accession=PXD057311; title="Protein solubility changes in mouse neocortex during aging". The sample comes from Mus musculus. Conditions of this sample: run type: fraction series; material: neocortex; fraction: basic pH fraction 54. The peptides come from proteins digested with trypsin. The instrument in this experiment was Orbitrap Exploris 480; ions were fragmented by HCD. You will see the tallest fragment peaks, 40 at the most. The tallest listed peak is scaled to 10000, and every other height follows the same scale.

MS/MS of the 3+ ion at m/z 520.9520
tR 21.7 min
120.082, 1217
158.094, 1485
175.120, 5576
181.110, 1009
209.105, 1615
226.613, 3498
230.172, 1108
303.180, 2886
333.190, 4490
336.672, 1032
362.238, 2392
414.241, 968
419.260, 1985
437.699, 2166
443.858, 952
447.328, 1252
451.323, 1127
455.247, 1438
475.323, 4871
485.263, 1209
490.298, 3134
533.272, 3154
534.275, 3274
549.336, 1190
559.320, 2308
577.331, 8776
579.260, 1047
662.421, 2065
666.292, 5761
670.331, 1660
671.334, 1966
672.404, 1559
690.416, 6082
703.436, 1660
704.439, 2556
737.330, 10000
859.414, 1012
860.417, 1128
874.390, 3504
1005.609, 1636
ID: [TMTpro]-GIIDSTHTEQR (near certain, 99%)
Elemental formula: C59[13C]7H110N18[15N]2O23 | Theoretical neutral mass: 1559.8228 Da | Matched intensity: 24% | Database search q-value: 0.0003 | Organism: Mus musculus | Residues whose order the peaks leave open: I3-D4, S5-T6, T8-E9
Peak labels: 158.094 = y1-NH3; 175.120 = y1; 303.180 = y2; 362.238 = b1; 447.328 = a2; 475.323 = b2; 533.272 = y4; 670.331 = y5; 703.436 = b4
Probably co-isolated: [TMTpro]-NASIHASMDSAR (3+), giving 333.190 = y3; 490.298 = b2; 577.331 = b3; 579.260 = y5; 666.292 = y6; 690.416 = b4; 737.330 = y7; 874.390 = y8